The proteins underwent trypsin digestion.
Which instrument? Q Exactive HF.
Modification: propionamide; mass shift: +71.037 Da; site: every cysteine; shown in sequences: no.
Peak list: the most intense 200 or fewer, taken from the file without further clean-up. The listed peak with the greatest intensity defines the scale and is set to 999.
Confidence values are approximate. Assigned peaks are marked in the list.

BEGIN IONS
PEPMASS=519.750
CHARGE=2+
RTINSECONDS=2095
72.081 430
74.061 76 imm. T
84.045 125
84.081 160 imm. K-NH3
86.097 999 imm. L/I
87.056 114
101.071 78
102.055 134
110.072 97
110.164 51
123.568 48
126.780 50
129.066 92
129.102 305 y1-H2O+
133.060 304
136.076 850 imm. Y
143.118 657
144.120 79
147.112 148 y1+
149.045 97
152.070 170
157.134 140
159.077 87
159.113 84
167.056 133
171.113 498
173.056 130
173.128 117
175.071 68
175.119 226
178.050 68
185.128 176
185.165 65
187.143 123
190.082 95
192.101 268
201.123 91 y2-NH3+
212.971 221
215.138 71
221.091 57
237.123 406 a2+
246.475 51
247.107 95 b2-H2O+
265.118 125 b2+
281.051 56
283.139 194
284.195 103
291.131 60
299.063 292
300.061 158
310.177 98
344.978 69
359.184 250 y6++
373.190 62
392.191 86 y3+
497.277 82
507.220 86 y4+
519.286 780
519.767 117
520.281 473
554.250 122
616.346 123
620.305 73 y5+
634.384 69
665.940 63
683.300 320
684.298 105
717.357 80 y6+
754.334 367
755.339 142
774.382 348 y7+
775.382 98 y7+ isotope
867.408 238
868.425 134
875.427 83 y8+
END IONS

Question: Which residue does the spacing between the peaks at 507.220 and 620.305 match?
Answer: The match is leucine or isoleucine (L/I): gap 113.085, residue mass 113.084.

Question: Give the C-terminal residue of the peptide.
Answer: Lysine [K].

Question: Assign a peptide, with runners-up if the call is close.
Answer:
  YTGPLDCAK: 99%

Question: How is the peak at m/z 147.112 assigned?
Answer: The ion y1+ accounts for m/z 147.112: the last residue (K), charge 1+.

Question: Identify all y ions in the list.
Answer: y1, y3, y4, y5, y6, y7 and y8.

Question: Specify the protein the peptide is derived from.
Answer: Mitochondrial carnitine/acylcarnitine carrier protein (SLC25A20, Q3SZA4), residues 149 to 157.